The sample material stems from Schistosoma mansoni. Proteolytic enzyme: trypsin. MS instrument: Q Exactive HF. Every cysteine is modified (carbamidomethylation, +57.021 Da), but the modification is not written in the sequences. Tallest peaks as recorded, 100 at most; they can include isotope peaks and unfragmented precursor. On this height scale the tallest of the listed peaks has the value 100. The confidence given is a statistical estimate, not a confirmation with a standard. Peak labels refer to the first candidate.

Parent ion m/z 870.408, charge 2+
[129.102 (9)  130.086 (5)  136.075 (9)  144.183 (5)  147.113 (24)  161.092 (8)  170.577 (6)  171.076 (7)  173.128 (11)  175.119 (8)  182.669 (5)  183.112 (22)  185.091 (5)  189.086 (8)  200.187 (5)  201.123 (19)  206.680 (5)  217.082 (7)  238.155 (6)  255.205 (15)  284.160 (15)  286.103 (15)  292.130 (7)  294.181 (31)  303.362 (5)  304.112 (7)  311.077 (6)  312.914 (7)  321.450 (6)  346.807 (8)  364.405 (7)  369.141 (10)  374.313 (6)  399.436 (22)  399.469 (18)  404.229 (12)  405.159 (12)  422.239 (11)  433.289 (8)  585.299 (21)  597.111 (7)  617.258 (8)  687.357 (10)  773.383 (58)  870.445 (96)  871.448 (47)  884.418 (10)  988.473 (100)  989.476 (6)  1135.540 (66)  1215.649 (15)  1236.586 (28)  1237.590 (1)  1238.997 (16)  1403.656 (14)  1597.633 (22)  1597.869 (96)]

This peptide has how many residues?
A total of 15 residues.

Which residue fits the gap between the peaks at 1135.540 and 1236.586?
The distance between the peaks is 101.046, which fits the residue mass of threonine (T), 101.048.

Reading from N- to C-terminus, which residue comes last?
Lysine (K).

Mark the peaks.
* 147.113 = y1 +K
* 294.181 = y2 +F
* 422.239 = y3 +Q
* 585.299 = y4 +Y
* 773.383 = y6 +ST
* 988.473 = y8 +SQ
* 1135.540 = y9 +F
* 1236.586 = y10 +T
* 201.123 = b2 +VT
* 129.102 = y1-18
* 130.086 = y1-17
* 404.229 = y3-18
* 884.418 = y7-17
* 183.112 = b2-18
* 284.160 = b3-18
* 173.128 = a2
* 161.092 = internal TS-28
* 171.076 = internal TS-18
* 189.086 = internal TS
* 217.082 = internal DT
* 286.103 = internal TSD-18
* 292.130 = internal YQ
* 304.112 = internal TSD
* 405.159 = internal TTSD
* 136.075 = Y immonium
* 989.476 = y8 iso1
* 1237.590 = y10 iso1

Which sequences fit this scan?
1. VTTSDTFSQSTYQFK	0.99

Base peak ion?
m/z 988.473 is labelled y8, which refers to the last 8 residues (SQSTYQFK), charge 1+.

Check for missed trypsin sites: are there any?
There are none.

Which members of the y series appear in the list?
y1, y2, y3, y4, y6, y8, y9 and y10.

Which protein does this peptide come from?
Smp_010250 (G4LUH0), residues 439 to 453.